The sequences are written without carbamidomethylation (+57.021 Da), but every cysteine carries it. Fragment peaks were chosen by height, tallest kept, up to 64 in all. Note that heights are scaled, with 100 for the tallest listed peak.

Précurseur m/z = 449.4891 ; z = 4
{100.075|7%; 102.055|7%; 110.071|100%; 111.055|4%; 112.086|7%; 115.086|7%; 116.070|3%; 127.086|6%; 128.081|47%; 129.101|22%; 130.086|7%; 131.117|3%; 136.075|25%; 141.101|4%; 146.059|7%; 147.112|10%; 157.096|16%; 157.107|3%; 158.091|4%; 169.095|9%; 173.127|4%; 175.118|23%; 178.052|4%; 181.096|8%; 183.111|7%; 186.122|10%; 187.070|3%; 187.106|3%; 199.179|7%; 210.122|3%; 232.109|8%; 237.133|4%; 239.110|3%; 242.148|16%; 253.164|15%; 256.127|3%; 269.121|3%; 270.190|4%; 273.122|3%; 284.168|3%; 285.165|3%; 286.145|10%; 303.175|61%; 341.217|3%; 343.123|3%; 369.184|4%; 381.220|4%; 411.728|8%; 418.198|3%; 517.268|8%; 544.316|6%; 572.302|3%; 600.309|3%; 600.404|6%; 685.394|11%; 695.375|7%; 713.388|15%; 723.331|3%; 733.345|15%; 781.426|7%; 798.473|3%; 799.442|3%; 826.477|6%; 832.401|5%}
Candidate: LIRPSASTHVTDVDQR, 0.90
Chemical formula: C75H127N25O26 | Precursor error: -6.2 ppm | Share of listed intensity explained: 41% | Cleavages seen: 7 of 15 | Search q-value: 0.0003 | Protein: Secreted protein (SCO2837, Q9RDB4) | Protein positions: 581-596 | Precursor neutral mass: 1793.927 Da | Residues whose order the peaks leave open: L1-T8, T11-D12
Ions assigned: imm(H) 110.071, imm(R-NH3) 112.086, y1-H2O 157.107, y1-NH3 158.091, y1 175.118, a2 199.179, internal-PSA 256.127, y2-H2O 285.165, y2-NH3 286.145, y2 303.175, y3 418.198, y4 517.268, y6 733.345, a8 798.473, b8 826.477, y7 832.401

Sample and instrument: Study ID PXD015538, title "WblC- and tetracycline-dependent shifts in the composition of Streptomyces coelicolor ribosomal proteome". Sample species: Streptomyces coelicolor A3(2). The protein sample was treated with trypsin for digestion. Spectra were acquired by HCD fragmentation; the instrument was Q Exactive.